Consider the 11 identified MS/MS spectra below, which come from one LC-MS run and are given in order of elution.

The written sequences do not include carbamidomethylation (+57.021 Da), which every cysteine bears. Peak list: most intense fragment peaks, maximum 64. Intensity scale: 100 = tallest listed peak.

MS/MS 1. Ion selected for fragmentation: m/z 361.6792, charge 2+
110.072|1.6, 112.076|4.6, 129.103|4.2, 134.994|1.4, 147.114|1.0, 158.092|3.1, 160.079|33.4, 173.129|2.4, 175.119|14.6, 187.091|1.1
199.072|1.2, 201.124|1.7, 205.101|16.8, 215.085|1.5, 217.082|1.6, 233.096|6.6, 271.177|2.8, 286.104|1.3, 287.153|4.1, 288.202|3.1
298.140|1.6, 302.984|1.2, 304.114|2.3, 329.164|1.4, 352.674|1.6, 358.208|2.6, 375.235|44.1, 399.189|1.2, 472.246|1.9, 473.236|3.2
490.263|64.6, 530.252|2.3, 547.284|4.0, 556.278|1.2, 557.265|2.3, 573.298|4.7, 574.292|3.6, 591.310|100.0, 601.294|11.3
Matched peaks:
y1 175.119
y2 288.202
y3 375.235
y4 490.263
y5 591.310
b2 233.096
y1-NH3 158.092
y2-NH3 271.177
y3-NH3 358.208
y4-NH3 473.236
y5-H2O 573.298
y5-H2O²⁺ 287.153
b2-H2O 215.085
a2 205.101
parent-H2O²⁺ 352.674
internal SL-CO 173.129
internal TD-H2O 199.072
internal SL 201.124
internal TD 217.082
internal TDS-H2O 286.104
internal TDS 304.114
Proposed sequence: MTDSLR (prob. 0.99)

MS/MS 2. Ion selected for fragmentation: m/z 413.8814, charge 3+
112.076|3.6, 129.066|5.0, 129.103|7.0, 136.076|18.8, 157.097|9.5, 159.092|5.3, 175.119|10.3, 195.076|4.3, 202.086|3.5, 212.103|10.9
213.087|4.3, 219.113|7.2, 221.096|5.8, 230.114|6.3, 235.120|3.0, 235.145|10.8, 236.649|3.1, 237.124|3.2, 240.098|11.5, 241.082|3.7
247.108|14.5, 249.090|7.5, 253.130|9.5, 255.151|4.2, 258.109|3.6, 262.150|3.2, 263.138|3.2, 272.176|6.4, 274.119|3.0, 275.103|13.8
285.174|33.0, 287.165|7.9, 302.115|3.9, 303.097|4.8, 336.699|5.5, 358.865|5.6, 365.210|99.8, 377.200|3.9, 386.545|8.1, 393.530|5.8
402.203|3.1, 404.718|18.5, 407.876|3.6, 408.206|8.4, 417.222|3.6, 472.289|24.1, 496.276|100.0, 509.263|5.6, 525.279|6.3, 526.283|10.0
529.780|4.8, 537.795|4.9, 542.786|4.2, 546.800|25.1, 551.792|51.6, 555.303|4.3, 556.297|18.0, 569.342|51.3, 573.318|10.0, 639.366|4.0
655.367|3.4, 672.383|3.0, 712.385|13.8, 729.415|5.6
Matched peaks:
y1 175.119
y5 573.318
y5²⁺ 287.165
y6²⁺ 336.699
y7 729.415
y7²⁺ 365.210
y9²⁺ 496.276
y10²⁺ 546.800
b2 249.090
y5-NH3 556.297
y6-NH3 655.367
y7-NH3 712.385
y10-H2O²⁺ 537.795
a2 221.096
parent-H2O³⁺ 407.876
parent-NH3³⁺ 408.206
internal GA 129.066
internal VG-CO 129.103
internal VG 157.097
internal YV-CO 235.145
internal YV 263.138
imm Y 136.076
Proposed sequence: M[+15.9949]TYVGVGANRR (prob. 0.99)

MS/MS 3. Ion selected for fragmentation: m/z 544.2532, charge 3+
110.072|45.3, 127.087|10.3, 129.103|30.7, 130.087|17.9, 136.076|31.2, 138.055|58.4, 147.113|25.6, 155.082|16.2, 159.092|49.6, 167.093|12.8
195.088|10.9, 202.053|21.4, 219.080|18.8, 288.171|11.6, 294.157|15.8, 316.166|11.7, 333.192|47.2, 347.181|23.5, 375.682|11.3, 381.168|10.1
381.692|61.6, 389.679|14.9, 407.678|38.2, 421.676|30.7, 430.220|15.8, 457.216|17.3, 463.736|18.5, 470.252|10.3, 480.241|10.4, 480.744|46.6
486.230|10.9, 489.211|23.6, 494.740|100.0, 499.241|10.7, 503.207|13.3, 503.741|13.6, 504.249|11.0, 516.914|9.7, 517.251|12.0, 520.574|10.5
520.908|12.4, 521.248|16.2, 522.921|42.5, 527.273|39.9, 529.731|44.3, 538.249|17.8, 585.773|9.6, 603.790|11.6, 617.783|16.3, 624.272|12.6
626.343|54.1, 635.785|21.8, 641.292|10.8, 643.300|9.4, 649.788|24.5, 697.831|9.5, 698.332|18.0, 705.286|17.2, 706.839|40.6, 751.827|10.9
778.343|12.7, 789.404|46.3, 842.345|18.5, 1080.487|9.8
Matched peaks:
y1 147.113
y2 333.192
y3 470.252
y4 527.273
y5 626.343
y6 789.404
y7²⁺ 463.736
y8²⁺ 521.248
y9²⁺ 585.773
y11²⁺ 706.839
y12³⁺ 520.574
b2 219.080
b6 705.286
b7 842.345
b7²⁺ 421.676
b8²⁺ 503.207
b11²⁺ 649.788
y1-H2O 129.103
y1-NH3 130.087
y2-NH3 316.166
y11-H2O²⁺ 697.831
y11-NH3²⁺ 698.332
b2-CH4SO 155.082
b6-CH4SO 641.292
b7-CH4SO 778.343
parent-CH4SO³⁺ 522.921
parent-H2O³⁺ 538.249
internal GH-CO 167.093
internal GH 195.088
internal VGH 294.157
internal GHW 381.168
internal HYVG 457.216
imm H 110.072
imm Y 136.076
imm W 159.092
y12³⁺+i 520.908
Proposed sequence: AM[+15.9949]NKEDHYVGHWK (prob. 0.99)

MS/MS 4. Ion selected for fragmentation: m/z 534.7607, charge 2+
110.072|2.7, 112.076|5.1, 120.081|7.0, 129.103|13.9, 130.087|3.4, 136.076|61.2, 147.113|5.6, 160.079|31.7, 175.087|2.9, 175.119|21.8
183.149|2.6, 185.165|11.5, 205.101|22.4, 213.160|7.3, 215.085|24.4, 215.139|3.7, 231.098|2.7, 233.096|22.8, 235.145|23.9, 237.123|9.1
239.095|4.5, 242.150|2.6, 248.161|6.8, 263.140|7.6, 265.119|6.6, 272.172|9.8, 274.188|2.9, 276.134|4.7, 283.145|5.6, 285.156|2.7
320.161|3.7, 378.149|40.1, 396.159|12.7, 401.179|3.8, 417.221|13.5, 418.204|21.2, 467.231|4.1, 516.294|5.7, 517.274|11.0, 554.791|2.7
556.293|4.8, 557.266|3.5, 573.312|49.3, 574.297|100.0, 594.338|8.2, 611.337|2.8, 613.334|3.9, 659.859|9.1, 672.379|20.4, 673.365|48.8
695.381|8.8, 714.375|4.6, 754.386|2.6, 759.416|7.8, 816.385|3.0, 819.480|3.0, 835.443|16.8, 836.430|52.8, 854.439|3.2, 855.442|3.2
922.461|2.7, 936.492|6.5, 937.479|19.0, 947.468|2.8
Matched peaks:
y1 175.119
y4 418.204
y5 517.274
y6 574.297
y7 673.365
y8 836.430
y9 937.479
b2 233.096
b3 396.159
y4-NH3 401.179
y6-NH3 557.266
b2-H2O 215.085
b3-H2O 378.149
a2 205.101
internal YV-CO 235.145
internal TY-CO 237.123
internal YV 263.140
internal TY 265.119
internal GVGA 285.156
internal YVG 320.161
imm Y 136.076
Proposed sequence: MTYVGVGAN[+0.9840]R (prob. 0.99)

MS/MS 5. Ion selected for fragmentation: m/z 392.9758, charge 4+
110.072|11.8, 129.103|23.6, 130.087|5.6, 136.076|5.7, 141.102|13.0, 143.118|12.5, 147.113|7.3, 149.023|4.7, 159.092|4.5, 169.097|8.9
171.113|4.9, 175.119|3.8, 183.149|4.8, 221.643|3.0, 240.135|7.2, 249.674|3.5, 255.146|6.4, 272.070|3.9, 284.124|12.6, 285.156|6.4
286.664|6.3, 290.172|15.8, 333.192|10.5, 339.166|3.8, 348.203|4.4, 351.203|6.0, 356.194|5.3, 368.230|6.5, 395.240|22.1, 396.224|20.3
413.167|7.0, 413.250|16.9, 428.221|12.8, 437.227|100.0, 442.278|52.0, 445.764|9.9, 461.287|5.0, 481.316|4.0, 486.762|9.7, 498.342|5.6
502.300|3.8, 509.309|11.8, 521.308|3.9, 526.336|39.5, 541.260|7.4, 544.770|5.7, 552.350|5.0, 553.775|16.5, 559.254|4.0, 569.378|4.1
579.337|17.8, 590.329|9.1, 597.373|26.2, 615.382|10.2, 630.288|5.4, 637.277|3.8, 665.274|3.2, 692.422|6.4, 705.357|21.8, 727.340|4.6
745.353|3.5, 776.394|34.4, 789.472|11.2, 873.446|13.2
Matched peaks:
y1 147.113
y2 333.192
y3 461.287
y4 590.329
y5 705.357
y6 776.394
y7 873.446
y7²⁺ 437.227
y8²⁺ 486.762
b4 413.250
b5 526.336
b6 597.373
y1-H2O 129.103
y1-NH3 130.087
y4-H2O²⁺ 286.664
y7-H2O²⁺ 428.221
b3-H2O²⁺ 141.102
b4-H2O 395.240
b4-NH3 396.224
b5-NH3 509.309
a5 498.342
a6 569.378
internal LG-CO 143.118
internal PA 169.097
internal LG 171.113
internal PAD 284.124
internal LGN 285.156
internal GNLA 356.194
internal PADE 413.167
internal PADEK 541.260
internal DEKW 559.254
internal PADEKW 727.340
imm W 159.092
Proposed sequence: KLGNLAVPADEKWK (prob. 0.99)

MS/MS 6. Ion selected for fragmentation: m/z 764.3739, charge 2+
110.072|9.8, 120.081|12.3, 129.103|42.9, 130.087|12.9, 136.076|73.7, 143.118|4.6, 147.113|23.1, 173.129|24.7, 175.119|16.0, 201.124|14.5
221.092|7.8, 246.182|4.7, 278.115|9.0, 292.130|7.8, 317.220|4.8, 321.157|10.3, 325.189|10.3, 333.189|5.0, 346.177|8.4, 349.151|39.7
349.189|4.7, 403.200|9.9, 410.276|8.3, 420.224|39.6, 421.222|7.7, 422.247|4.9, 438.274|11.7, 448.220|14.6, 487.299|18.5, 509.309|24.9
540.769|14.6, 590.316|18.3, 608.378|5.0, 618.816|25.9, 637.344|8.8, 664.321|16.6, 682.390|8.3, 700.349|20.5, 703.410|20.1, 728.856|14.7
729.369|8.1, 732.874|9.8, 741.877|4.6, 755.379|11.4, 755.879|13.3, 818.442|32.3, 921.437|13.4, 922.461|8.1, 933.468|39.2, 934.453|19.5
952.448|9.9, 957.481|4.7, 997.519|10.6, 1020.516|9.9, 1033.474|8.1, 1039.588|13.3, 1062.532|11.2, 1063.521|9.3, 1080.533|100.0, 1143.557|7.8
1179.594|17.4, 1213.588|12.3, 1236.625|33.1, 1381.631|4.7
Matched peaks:
y1 147.113
y6 703.410
y7 818.442
y8 933.468
y9 1080.533
y9²⁺ 540.769
y10 1179.594
y11 1236.625
y11²⁺ 618.816
y12²⁺ 700.349
y13²⁺ 728.856
b3 292.130
b4 349.151
b5 448.220
b13 1381.631
y1-H2O 129.103
y1-NH3 130.087
y9-H2O 1062.532
y9-NH3 1063.521
a4 321.157
a5 420.224
parent-H2O²⁺ 755.379
internal GY 221.092
internal GYG 278.115
imm F 120.081
imm Y 136.076
parent-H2O²⁺+i 755.879
Proposed sequence: AGYGVFDDITRGEK (prob. 0.99)

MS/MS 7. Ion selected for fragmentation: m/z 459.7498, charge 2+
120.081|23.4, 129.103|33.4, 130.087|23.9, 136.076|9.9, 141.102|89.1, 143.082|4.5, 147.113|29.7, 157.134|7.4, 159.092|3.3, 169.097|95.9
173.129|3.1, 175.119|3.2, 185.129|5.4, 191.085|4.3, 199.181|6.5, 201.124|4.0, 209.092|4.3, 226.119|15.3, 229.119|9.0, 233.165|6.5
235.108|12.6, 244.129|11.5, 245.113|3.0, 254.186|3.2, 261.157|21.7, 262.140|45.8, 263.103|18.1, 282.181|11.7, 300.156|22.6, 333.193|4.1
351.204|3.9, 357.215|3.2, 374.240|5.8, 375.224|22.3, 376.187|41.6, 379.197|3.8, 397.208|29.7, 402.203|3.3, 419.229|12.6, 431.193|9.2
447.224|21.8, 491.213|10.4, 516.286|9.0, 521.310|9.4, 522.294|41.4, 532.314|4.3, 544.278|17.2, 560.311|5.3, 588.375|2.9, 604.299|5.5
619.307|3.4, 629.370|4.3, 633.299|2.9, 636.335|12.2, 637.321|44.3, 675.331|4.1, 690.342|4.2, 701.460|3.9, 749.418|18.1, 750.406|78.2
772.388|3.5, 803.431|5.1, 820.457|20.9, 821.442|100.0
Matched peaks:
y1 147.113
y2 262.140
y3 375.224
y4 522.294
y5 637.321
y6 750.406
y7 821.442
b2 169.097
b3 282.181
b4 397.208
b5 544.278
b7 772.388
y1-H2O 129.103
y1-NH3 130.087
y2-H2O 244.129
y2-NH3 245.113
y3-H2O 357.215
y5-H2O 619.307
y7-H2O 803.431
b4-H2O 379.197
a2 141.102
a3 254.186
a5 516.286
internal AI-CO 157.134
internal AI 185.129
internal ID-CO 201.124
internal ID 229.119
internal DF-CO 235.108
internal DF 263.103
internal AID 300.156
internal IDF 376.187
internal AIDF 447.224
internal DFLN[+0.9840] 491.213
imm F 120.081
Proposed sequence: PAIDFLN[+0.9840]K (prob. 0.99)

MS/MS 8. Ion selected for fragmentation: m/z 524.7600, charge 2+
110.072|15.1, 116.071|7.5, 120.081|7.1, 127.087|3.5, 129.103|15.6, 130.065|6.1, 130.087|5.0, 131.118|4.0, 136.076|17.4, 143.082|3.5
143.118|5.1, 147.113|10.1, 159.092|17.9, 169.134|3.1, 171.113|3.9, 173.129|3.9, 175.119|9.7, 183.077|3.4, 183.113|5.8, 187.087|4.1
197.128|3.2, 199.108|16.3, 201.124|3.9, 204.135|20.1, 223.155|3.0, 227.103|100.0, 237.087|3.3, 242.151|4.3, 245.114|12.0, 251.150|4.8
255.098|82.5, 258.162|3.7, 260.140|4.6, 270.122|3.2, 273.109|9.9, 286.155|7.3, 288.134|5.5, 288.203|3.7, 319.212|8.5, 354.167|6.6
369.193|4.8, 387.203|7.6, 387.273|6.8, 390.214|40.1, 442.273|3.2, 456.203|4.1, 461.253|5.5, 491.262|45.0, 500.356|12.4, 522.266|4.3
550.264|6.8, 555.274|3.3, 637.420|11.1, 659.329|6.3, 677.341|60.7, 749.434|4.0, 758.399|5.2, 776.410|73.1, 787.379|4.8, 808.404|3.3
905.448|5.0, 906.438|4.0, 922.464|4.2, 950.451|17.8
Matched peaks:
y1 147.113
y2 204.135
y3 390.214
y4 491.262
y5 677.341
y6 776.410
y7 905.448
b2 273.109
y1-H2O 129.103
y1-NH3 130.087
y5-H2O 659.329
y6-H2O 758.399
b2-H2O 255.098
b3-H2O 354.167
a1 116.071
a2 245.114
internal VW-CO 258.162
internal WT-CO 260.140
internal WT-H2O 270.122
internal VW 286.155
internal WT 288.134
internal VWT-H2O 369.193
internal VWT 387.203
imm W 159.092
Proposed sequence: [+42.0106]-TEVWTWGK (prob. 0.99)

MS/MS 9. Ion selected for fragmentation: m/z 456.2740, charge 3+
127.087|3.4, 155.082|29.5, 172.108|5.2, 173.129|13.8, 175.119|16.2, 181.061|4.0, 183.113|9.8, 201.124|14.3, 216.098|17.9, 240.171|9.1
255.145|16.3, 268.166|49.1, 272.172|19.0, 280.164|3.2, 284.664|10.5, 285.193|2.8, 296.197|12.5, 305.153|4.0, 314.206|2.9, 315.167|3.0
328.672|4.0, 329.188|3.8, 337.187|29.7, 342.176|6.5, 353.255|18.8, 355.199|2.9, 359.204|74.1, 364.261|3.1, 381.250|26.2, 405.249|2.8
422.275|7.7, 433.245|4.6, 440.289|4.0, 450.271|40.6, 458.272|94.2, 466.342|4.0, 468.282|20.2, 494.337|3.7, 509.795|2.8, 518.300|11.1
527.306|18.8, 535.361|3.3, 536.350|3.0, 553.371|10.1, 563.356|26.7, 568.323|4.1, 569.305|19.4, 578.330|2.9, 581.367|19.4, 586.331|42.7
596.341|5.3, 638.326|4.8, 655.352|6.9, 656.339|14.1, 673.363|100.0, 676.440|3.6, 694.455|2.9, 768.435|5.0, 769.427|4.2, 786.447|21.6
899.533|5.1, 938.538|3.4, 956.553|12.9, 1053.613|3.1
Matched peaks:
y1 175.119
y2 272.172
y3 359.204
y4 458.272
y5 586.331
y6 673.363
y6²⁺ 337.187
y7 786.447
y8 899.533
y8²⁺ 450.271
y9 956.553
y10 1053.613
y10²⁺ 527.306
b2 201.124
b3 314.206
b5 468.282
b6 581.367
b7 694.455
y2-NH3 255.145
y3-NH3 342.176
y5-H2O 568.323
y5-NH3 569.305
y5-H2O²⁺ 284.664
y6-H2O 655.352
y6-NH3 656.339
y6-NH3²⁺ 328.672
y7-H2O 768.435
y7-NH3 769.427
y9-H2O 938.538
y10-H2O²⁺ 518.300
b2-H2O 183.113
b3-H2O 296.197
b6-H2O 563.356
b7-H2O 676.440
a2 173.129
a5 440.289
a6 553.371
internal PG-CO 127.087
internal PG 155.082
internal SQ 216.098
internal LPG 268.166
internal SQV 315.167
internal SLPG 355.199
internal LPGL 381.250
internal PGLLSQ 596.341
Proposed sequence: LSLPGLLSQVSPR (prob. 0.99)

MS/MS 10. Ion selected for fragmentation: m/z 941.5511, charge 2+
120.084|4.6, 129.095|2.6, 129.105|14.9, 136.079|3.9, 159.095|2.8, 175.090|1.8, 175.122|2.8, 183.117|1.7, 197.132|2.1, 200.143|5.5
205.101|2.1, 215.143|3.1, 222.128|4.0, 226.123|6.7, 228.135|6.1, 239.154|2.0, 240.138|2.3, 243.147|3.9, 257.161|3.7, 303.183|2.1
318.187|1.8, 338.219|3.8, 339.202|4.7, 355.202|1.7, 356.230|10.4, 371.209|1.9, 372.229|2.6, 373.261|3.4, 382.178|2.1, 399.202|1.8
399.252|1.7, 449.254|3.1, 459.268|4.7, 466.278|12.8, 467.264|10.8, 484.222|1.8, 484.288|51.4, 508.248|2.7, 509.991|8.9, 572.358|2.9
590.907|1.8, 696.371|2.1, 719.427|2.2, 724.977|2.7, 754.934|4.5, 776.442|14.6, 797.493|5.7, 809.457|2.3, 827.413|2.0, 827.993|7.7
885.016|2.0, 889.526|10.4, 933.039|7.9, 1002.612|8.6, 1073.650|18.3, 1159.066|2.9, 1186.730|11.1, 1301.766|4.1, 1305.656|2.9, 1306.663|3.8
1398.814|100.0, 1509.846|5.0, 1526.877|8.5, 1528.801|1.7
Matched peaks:
y2 303.183
y4 459.268
y5 572.358
y6 719.427
y7 776.442
y8 889.526
y9 1002.612
y10 1073.650
y11 1186.730
y12 1301.766
y13 1398.814
y14 1526.877
y15²⁺ 827.993
y16²⁺ 885.016
b2 228.135
b3 356.230
b4 484.288
b6 696.371
b7 809.457
y14-NH3 1509.846
y14-H2O²⁺ 754.934
b3-H2O 338.219
b3-NH3 339.202
b4-H2O 466.278
b4-NH3 467.264
parent-NH3²⁺ 933.039
internal NK 243.147
internal KQ 257.161
Proposed sequence: LNKQPDIALLGFLGVQR (prob. 0.99)

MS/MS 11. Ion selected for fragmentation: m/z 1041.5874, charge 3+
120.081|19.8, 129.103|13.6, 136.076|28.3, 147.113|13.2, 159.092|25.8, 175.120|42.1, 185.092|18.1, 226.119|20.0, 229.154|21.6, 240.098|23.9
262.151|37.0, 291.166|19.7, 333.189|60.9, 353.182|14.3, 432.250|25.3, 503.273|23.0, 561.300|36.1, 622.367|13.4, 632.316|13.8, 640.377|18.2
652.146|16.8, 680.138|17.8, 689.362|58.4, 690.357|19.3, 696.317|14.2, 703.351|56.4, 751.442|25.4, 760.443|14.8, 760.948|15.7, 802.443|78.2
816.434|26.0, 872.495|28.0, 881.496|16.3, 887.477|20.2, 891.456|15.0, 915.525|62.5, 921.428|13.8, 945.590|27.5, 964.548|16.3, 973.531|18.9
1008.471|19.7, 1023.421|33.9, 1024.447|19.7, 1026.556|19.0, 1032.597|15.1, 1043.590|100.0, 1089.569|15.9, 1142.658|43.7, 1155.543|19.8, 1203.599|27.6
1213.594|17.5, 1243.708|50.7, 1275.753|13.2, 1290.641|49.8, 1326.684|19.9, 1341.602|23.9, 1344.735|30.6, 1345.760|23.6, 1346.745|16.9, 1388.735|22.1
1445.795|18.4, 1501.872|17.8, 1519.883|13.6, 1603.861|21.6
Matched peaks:
y1 175.120
y2 262.151
y3 333.189
y4 432.250
y5 561.300
y6 689.362
y7 802.443
y8 915.525
y9 1043.590
y10 1142.658
y11 1243.708
y12 1344.735
y13 1445.795
y15 1603.861
b5 640.377
b13 1519.883
b13²⁺ 760.443
y9-NH3 1026.556
b2-H2O 240.098
b3-H2O 353.182
b5-H2O 622.367
b8-H2O 945.590
b13-H2O 1501.872
b13-H2O²⁺ 751.442
b16-NH3²⁺ 881.496
b13²⁺+i 760.948
Proposed sequence: [+42.0106]-SQILRPLLSLENLGTTTTVQLLQEVASR (prob. 0.99)

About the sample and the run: The biological material was derived from Homo sapiens. Protease: trypsin. Fragmentation was carried out by HCD.